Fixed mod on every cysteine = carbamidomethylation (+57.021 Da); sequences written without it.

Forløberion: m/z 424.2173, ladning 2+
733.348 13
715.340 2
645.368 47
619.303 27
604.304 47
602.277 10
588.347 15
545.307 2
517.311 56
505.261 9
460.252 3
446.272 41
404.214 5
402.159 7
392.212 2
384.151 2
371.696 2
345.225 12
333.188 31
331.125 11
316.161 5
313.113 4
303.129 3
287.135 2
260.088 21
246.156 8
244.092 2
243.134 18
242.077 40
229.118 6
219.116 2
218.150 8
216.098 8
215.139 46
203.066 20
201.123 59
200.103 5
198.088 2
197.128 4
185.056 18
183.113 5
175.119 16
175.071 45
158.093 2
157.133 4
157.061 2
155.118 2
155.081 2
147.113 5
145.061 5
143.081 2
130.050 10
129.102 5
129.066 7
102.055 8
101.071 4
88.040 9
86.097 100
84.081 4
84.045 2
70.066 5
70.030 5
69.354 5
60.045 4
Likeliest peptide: DSGAAISAR, 0.99
PTMs: none; Formula: C33H58N12O14; Precursor error: +0.6 ppm; Share of listed intensity explained: 70%; Backbone bonds with an ion: 7 of 8; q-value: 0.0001; Measured neutral mass: 846.420 Da
Peak annotations:
m/z 175.119: y_1
m/z 246.156: y_2
m/z 333.188: y_3
m/z 446.272: y_4
m/z 517.311: y_5
m/z 588.347: y_6
m/z 645.368: y_7
m/z 203.066: b_2
m/z 260.088: b_3
m/z 331.125: b_4
m/z 402.159: b_5
m/z 602.277: b_7
m/z 158.093: y_1-NH3
m/z 316.161: y_3-NH3
m/z 185.056: b_2-H2O
m/z 242.077: b_3-H2O
m/z 313.113: b_4-H2O
m/z 384.151: b_5-H2O
m/z 88.040: a_1
m/z 175.071: a_2
m/z 303.129: a_4
m/z 101.071: int GA-CO
m/z 129.066: int GA
m/z 143.081: int AA
m/z 145.061: int SG
m/z 183.113: int IS-H2O
m/z 198.088: int SGA-H2O
m/z 200.103: int GAA
m/z 201.123: int IS
m/z 216.098: int SGA
m/z 287.135: int SGAA
m/z 60.045: imm(S)
m/z 86.097: imm(L/I)

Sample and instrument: Sampled organism(s): Methylocystis hydrogenophila. The sample: strain: SC2; material: cells. Protease for the digest: trypsin. The data come from Q Exactive.